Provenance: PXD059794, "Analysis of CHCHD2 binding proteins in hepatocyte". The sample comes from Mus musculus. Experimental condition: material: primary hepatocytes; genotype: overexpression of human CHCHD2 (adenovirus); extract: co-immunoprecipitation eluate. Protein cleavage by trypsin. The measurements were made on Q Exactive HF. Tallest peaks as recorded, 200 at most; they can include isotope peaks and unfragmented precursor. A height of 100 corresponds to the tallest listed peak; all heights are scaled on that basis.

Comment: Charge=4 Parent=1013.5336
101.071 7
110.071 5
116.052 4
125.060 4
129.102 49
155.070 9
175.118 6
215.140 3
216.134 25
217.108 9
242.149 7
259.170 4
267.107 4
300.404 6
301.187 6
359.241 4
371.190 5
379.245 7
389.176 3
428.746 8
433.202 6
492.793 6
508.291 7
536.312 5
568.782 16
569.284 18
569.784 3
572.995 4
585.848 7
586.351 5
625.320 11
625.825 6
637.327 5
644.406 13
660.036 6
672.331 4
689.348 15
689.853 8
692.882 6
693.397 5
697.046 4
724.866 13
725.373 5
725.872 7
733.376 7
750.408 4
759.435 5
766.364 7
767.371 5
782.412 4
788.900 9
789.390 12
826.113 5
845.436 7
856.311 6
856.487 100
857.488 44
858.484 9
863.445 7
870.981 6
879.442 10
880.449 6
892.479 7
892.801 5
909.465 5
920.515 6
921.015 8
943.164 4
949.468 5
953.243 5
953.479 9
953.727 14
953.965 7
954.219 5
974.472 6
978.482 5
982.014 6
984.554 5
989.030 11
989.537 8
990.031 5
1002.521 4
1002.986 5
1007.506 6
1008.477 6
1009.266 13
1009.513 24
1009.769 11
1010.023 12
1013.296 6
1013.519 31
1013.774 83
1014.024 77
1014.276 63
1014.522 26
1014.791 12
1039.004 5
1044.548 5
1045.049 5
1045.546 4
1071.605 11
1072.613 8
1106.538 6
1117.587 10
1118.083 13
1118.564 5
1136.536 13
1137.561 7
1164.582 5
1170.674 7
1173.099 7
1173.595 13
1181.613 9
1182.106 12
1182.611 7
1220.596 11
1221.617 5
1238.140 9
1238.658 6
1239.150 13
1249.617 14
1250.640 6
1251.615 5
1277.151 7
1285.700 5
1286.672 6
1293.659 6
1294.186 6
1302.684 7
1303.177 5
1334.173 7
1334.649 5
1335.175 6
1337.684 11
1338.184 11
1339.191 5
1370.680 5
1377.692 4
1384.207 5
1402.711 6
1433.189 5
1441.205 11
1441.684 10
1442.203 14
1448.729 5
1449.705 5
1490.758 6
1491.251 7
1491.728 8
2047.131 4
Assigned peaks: nothing assigned
Best candidate: unassigned